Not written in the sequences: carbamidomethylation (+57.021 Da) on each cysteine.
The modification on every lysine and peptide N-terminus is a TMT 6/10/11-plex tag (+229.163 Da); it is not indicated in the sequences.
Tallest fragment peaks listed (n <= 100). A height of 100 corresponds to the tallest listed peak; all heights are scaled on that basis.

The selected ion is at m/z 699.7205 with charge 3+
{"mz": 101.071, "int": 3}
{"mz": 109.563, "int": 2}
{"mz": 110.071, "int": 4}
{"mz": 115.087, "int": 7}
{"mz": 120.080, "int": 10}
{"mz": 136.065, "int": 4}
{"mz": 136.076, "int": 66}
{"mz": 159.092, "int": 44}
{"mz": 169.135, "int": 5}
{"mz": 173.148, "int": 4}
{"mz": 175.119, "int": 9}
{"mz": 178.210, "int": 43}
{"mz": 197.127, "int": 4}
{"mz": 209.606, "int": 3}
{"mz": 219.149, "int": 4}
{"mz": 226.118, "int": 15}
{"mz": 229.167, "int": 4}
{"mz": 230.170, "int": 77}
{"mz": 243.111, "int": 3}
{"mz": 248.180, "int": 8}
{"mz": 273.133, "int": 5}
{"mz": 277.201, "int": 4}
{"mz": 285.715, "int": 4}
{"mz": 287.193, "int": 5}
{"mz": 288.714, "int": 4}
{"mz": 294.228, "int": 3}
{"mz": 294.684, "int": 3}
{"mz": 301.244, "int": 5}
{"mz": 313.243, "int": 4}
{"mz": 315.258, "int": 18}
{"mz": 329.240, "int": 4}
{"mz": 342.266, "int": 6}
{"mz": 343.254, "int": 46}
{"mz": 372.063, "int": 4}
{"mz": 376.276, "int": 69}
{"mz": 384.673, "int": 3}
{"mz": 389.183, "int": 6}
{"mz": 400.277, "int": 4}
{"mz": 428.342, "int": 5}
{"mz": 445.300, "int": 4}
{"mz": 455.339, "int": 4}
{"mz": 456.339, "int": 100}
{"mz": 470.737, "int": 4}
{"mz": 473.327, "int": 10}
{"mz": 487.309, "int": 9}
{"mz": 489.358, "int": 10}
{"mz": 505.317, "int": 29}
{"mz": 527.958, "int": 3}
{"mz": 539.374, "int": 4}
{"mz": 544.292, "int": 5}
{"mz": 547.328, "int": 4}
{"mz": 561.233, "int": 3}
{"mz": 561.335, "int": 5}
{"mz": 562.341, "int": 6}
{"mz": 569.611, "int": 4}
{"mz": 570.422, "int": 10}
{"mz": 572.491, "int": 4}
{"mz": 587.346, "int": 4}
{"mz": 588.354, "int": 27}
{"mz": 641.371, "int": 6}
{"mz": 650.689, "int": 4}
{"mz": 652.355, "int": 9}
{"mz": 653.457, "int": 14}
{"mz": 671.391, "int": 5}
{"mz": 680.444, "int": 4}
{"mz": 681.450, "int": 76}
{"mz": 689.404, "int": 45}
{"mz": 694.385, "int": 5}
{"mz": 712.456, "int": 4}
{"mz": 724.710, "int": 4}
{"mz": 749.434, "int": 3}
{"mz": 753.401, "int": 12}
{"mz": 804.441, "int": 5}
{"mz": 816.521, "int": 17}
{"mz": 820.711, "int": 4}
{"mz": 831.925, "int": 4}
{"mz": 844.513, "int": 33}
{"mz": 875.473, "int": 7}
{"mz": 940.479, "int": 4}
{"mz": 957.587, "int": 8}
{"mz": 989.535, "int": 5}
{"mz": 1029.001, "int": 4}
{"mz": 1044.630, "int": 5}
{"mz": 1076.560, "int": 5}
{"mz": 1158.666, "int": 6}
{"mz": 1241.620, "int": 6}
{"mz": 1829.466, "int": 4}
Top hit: ILPQYLSNWTM[Oxidation]EK, probability 0.99
Modifications: oxidation on M11
Monoisotopic mass: 2096.1382 Da
Mass error: +0.7 ppm
Matched intensity: 68%
Cleavages seen: 10 of 12
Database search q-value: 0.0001
Residues the ladder does not order: P3-Q4, L6-S7
Peak labels: 101.071 = imm Q, 136.076 = imm Y, 159.092 = imm W, 226.118 = internal PQ, 230.170 = tag ion, 315.258 = a1, 343.254 = b1, 376.276 = y1, 389.183 = internal PQY, 428.342 = a2, 456.339 = b2, 487.309 = y2-H2O, 505.317 = y2, 588.354 = y3-CH4SO, 652.355 = y3, 653.457 = a4, 681.450 = b4, 689.404 = y4-CH4SO, 753.401 = y4, 816.521 = a5, 844.513 = b5, 1044.630 = b7, 1076.560 = y7-CH4SO, 1158.666 = b8

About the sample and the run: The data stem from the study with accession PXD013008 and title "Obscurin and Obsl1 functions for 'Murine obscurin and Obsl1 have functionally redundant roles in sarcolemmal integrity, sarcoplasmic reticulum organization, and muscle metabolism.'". Material from Mus musculus was analysed. Sample details: run type: fraction series; material: soleus muscle. The digestion used trypsin. Spectra were acquired by HCD fragmentation; the instrument was LTQ Orbitrap Elite.